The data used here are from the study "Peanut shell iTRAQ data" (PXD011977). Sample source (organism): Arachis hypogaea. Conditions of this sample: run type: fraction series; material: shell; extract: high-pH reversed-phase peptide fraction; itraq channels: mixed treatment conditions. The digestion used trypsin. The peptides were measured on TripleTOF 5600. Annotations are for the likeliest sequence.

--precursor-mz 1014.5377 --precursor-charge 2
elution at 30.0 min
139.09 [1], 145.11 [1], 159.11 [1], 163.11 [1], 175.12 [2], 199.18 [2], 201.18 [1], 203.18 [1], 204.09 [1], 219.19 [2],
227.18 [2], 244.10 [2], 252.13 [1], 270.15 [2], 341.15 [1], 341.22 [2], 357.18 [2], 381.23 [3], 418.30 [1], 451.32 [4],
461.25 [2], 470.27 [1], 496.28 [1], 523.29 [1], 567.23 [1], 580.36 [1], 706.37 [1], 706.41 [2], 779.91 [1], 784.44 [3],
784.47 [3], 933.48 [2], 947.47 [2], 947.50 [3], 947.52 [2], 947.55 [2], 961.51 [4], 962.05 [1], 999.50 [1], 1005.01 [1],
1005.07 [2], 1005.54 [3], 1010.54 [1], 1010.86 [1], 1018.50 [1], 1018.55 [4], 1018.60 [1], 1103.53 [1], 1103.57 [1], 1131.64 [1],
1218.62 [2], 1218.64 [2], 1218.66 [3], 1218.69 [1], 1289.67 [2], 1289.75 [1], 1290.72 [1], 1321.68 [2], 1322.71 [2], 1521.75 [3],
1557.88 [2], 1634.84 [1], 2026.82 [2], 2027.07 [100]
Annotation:
a2	199.18
b2	227.18
b3	341.22
y1	451.32
b4	470.27
y2	580.36
y12^2+	779.91
y4	784.44
y5	947.52
parent-18^2+	1005.54
b10	1010.54
y6	1018.55
y7	1131.64
y8	1218.66
Leading candidate: IINEPTAASLAYGFEK[iTRAQ8plex]
Probability: 90%
Modified residues: an iTRAQ 8-plex tag on K16 | Molecular formula: C86[13C]7H146N21[15N]O28 | Matched intensity: 14% | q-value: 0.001